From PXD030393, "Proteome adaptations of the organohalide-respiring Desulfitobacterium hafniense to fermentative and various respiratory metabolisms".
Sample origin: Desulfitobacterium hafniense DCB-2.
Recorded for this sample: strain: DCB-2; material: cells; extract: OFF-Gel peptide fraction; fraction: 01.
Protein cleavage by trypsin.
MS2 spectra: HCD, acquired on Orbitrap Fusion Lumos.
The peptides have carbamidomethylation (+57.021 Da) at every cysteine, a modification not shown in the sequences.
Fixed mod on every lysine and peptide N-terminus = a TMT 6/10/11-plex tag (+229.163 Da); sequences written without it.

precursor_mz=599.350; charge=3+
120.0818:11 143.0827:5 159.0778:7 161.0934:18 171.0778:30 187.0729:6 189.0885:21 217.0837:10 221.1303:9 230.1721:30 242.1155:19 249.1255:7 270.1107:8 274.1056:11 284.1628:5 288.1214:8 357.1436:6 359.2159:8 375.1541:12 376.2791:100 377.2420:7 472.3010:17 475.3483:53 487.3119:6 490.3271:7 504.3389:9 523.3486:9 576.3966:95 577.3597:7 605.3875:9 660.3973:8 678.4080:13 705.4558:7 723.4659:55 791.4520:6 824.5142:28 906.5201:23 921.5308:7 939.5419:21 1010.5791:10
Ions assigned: [(376.2791, "y(1)"), (504.3389, "y(2)"), (605.3875, "y(3)"), (791.4520, "y(5)"), (377.2420, "b(1)"), (490.3271, "b(2)"), (577.3597, "b(3)"), (678.4080, "b(4)"), (906.5201, "b(6)"), (487.3119, "y(2)-NH3"), (660.3973, "b(4)-H2O"), (270.1107, "internal GET-H2O"), (288.1214, "internal GET"), (120.0818, "F immonium"), (230.1721, "tag ion")]
Possible peptides:
  FISTIDVGETQK (confidence 99%)
PTMs: only the fixed ones | Formula: C75[13C]8H136N16[15N]2O25 | Theoretical neutral mass: 1795.0133 Da | Matched intensity: 34% | Backbone bonds with an ion: 9 of 11 | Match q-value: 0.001 | Species: Desulfitobacterium hafniense | Residues whose order the peaks leave open: I5-D6, G8-E9